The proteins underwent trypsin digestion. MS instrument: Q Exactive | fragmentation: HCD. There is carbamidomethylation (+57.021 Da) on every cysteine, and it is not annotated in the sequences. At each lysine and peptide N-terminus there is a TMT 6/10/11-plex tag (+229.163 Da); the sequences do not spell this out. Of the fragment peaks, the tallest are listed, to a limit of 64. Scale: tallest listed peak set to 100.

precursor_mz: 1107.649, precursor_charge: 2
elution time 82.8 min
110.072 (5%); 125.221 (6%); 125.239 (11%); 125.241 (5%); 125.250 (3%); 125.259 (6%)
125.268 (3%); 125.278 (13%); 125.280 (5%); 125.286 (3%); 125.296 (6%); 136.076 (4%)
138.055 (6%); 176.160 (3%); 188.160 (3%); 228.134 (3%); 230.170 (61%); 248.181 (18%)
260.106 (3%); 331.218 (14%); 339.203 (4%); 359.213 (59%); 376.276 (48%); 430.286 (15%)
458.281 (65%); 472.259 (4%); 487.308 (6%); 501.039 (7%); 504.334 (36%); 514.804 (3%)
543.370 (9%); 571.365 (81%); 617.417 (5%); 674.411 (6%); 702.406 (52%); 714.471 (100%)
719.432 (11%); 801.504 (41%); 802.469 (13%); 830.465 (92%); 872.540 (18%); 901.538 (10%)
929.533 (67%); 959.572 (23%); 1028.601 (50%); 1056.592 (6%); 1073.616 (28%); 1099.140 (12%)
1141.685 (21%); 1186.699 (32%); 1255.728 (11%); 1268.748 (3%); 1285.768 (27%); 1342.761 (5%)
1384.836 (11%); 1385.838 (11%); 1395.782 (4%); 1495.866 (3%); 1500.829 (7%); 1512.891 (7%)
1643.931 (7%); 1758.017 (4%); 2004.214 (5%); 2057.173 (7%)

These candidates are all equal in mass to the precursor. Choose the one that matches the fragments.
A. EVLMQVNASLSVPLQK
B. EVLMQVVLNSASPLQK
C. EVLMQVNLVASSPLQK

The answer is EVLMQVVLNSASPLQK, option B.

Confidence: 99%
Annotated peaks: y4 714.471; b5 830.465; b3 571.365; b6 929.533; b2 458.281; tag ion 230.170; b1 359.213; b4 702.406; b7 1028.601; y1 376.276; y5 801.504; y2 504.334; y9 1186.699; y8 1073.616; y10 1285.768; y7 959.572; b8 1141.685; y6 872.540; a2 430.286; a1 331.218; a5 802.469; p-NH3^2+ 1099.140; y11 M+1 1385.838; b9 1255.728; y11 1384.836; a6 901.538; a3 543.370; y12 1512.891; b12 1500.829; y13 1643.931; a4 674.411; y2-NH3 487.308; y8-NH3 1056.592; b10 1342.761; y3 617.417; internal PLQ 339.203; b11-H2O 1395.782; internal VLMQ 472.259; internal MQ 260.106; y12-NH3 1495.866; internal QV 228.134; y10-NH3 1268.748